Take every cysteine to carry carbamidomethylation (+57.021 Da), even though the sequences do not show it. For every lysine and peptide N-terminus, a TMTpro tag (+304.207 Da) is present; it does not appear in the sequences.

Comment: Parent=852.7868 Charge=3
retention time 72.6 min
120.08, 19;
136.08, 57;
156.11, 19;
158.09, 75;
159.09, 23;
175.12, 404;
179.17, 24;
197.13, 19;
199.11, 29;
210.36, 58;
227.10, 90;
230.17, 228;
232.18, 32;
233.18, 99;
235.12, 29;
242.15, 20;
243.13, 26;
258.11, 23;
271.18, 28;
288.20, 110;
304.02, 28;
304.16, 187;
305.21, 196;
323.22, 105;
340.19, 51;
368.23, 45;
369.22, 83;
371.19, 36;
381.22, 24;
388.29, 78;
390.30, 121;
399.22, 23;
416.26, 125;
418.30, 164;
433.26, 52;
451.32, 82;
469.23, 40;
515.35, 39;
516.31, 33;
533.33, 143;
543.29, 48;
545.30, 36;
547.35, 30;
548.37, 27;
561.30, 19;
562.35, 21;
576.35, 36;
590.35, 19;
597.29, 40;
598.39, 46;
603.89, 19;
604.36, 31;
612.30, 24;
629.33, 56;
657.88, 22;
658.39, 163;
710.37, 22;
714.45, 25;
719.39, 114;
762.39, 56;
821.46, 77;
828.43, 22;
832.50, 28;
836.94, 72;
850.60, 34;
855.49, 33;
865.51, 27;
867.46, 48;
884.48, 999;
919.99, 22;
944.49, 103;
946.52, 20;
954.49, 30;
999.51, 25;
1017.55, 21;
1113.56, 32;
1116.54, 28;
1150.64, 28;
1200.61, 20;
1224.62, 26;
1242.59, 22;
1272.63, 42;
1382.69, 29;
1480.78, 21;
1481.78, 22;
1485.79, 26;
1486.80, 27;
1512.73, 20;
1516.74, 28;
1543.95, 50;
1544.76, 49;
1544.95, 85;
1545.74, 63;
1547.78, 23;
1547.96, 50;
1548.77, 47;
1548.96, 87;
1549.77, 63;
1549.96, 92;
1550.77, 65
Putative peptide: LDADKYENDPELEQIR, very strong
Mods: only the fixed ones | Explained intensity: 52% | Source protein: Acireductone dioxygenase (Adi1, Q562C9) | Precursor neutral mass: 2555.339 Da | Residues whose order the peaks leave open: P10-E11
Peak identities: {"y1 +R": 175.12, "y2 +I": 288.20, "y3 +Q": 416.26, "y4 +E": 545.30, "y5 +L": 658.39, "y7 +PE": 884.48, "y8 +D": 999.51, "y9 +N": 1113.56, "y10 +E": 1242.59, "b1 +L": 418.30, "b2 +D": 533.33, "b3 +A": 604.36, "b4 +D": 719.39, "b5^2+ +K": 576.35, "b6^2+ +Y": 657.88, "b9^2+ +END": 836.94, "y1-NH3": 158.09, "y2-NH3": 271.18, "y7-NH3": 867.46, "b9-NH3^2+": 828.43, "a1": 390.30, "internal PE-CO": 199.11, "internal PE": 227.10, "internal QI": 242.15, "internal EL": 243.13, "internal EQ": 258.11, "internal PEL": 340.19, "internal LEQ": 371.19, "internal PELE": 469.23, "internal PELEQ": 597.29, "internal PELEQI": 710.37, "imm(Y)": 136.08, "intact tag": 305.21}

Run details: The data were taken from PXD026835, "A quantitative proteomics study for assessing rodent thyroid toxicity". Derived from Rattus norvegicus. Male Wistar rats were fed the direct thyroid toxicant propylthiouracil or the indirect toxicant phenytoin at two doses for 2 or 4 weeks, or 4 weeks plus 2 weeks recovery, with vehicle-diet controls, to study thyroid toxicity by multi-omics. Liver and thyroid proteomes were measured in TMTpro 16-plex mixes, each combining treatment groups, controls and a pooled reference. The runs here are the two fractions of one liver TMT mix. The digesting enzyme was trypsin. These are HCD spectra acquired on Q Exactive HF.